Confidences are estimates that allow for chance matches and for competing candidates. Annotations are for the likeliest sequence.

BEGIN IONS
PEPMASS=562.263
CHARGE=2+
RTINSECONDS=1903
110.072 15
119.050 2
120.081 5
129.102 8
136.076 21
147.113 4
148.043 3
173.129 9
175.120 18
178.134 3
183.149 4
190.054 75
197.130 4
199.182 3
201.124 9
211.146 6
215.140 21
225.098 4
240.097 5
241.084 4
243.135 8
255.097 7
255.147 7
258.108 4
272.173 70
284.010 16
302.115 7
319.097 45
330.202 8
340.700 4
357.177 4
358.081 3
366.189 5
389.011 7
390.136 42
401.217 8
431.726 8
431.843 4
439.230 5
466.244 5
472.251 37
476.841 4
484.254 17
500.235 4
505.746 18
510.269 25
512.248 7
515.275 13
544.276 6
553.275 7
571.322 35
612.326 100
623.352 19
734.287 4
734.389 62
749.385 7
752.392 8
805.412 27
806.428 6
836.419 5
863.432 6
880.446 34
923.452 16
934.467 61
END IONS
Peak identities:
m/z 175.120: y1 +R
m/z 272.173: y2 +P
m/z 401.217: y3 +E
m/z 472.251: y4 +A
m/z 571.322: y5 +V
m/z 734.389: y6 +Y
m/z 934.467: y8 +EA
m/z 190.054: b1 +[+42.0106]-M[+15.9949]
m/z 319.097: b2 +E
m/z 390.136: b3 +A
m/z 255.147: y2-NH3
m/z 255.097: b2-CH4SO
m/z 136.076: Y immonium
Suggested sequence: [+42.0106]-M[+15.9949]EAYVAEPR - 0.99
Theoretical neutral mass: 1122.5016 Da; Protein: NHS-like protein 2 (NHSL2, Q5HYW2); Residues: 1022-1030; Precursor neutral mass: 1122.511 Da

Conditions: Species of origin: Homo sapiens. Note that fragmentation was by HCD.